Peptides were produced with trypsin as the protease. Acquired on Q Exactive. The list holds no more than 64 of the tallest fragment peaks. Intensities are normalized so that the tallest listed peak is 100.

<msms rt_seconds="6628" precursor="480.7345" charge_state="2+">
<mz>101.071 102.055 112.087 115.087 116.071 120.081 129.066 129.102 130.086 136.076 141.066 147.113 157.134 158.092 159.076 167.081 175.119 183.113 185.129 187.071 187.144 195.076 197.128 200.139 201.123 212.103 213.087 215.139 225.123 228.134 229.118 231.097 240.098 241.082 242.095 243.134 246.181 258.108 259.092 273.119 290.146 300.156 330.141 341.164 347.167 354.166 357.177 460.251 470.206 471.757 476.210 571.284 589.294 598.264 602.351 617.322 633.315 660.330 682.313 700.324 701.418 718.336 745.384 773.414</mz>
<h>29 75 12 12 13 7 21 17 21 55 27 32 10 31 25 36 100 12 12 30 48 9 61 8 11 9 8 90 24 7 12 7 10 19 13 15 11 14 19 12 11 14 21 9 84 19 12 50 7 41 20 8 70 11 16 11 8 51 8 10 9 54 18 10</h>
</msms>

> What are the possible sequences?
1. ELEELGDR (0.99)

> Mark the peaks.
a1	102.055
imm(R-17)	112.087
y1-17	158.092
y1	175.119
a2	215.139
b2-18	225.123
int EE-28	231.097
int EE-18	241.082
b2	243.134
int EE	259.092
y2-17	273.119
y2	290.146
y3-17	330.141
y3	347.167
b3-18	354.166
y4	460.251
y5-18	571.284
y5	589.294
y6-18	700.324
y6	718.336
Probably mixed in: GEIALEGDR (2+, m/z 480.24): b2 187.071, b3 300.156, y4 476.210, y6 660.330, y7 773.414